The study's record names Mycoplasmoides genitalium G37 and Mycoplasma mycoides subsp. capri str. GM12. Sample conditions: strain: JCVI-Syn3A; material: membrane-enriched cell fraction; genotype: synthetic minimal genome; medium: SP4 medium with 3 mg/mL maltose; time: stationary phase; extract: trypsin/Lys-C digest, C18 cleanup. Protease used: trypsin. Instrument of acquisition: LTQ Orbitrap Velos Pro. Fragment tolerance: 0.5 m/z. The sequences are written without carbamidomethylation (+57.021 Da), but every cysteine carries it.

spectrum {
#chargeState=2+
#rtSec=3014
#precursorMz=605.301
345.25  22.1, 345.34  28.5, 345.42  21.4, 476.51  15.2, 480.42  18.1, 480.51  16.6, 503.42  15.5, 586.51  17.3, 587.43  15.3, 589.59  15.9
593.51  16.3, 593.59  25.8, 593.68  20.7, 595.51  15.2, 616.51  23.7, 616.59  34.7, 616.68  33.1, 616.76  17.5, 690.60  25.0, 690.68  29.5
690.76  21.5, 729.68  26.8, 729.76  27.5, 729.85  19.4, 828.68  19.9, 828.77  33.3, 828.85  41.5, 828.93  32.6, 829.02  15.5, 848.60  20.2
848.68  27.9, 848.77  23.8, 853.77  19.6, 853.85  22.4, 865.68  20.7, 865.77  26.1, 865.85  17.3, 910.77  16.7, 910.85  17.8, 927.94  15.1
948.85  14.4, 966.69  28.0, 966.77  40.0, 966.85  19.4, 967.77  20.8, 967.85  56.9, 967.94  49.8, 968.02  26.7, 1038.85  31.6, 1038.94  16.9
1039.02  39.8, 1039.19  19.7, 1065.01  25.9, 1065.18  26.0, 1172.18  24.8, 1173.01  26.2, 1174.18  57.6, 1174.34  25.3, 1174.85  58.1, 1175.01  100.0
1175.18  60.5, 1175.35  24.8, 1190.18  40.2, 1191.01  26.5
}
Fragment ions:
y_3	345.34
y_4	476.51
y_5	589.59
y_6	690.68
y_7	853.85
y_8	910.85
y_9	967.85
y_10	1039.02
b_9	865.77
b_10	966.77
b_6-NH3	503.42
b_9-NH3	848.68
Top candidate: GNAGGYTIMTPK (fairly high)
Modified residues: none
Chemical formula: C52H84N14O17S
Share of listed intensity explained: 19%
Cleavages seen: 9 of 11
Protein: ATP-dependent zinc metalloprotease FtsH (ftsH, A0AAE2EIY8)
Location: 456-467
Stretches of unproven order: G1-N2, P11-K12